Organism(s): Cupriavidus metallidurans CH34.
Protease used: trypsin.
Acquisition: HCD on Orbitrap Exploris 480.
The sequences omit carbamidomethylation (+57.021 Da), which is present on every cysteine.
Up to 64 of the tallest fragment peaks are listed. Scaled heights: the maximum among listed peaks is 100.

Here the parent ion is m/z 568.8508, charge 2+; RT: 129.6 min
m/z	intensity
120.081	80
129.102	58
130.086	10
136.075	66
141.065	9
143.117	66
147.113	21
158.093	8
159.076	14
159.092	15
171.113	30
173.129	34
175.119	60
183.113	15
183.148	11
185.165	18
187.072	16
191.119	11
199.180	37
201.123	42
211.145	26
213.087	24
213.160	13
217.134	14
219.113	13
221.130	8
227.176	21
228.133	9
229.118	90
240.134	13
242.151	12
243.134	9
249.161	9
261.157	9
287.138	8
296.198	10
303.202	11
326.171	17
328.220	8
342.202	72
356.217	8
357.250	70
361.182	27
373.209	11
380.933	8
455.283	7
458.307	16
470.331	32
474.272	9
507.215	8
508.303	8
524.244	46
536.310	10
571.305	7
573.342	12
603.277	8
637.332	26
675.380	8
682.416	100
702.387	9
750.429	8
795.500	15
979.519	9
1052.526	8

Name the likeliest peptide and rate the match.
LDLIPDLPLK, 99%

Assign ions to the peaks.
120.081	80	?
129.102	58	y1-H2O
130.086	10	y1-NH3
136.075	66	?
141.065	9	?
143.117	66	?
147.113	21	y1
158.093	8	?
159.076	14	?
159.092	15	?
171.113	30	?
173.129	34	?
175.119	60	?
183.113	15	?
183.148	11	?
185.165	18	?
187.072	16	?
191.119	11	?
199.180	37	?
201.123	42	a2
211.145	26	?
213.087	24	?
213.160	13	?
217.134	14	?
219.113	13	?
221.130	8	?
227.176	21	?
228.133	9	?
229.118	90	b2
240.134	13	?
242.151	12	?
243.134	9	?
249.161	9	?
261.157	9	?
287.138	8	?
296.198	10	?
303.202	11	?
326.171	17	int IPD
328.220	8	?
342.202	72	b3
356.217	8	?
357.250	70	y3
361.182	27	?
373.209	11	?
380.933	8	?
455.283	7	b4
458.307	16	?
470.331	32	y4
474.272	9	?
507.215	8	?
508.303	8	?
524.244	46	?
536.310	10	int PDLPL
571.305	7	?
573.342	12	?
603.277	8	?
637.332	26	?
675.380	8	?
682.416	100	y6
702.387	9	?
750.429	8	?
795.500	15	y7
979.519	9	?
1052.526	8	?
Apparently also in the isolation window: AVAFMMDDALLYGER (3+), giving b2 171.113, y1 175.119, b3 242.151, y3 361.182, y4 524.244, y5 637.332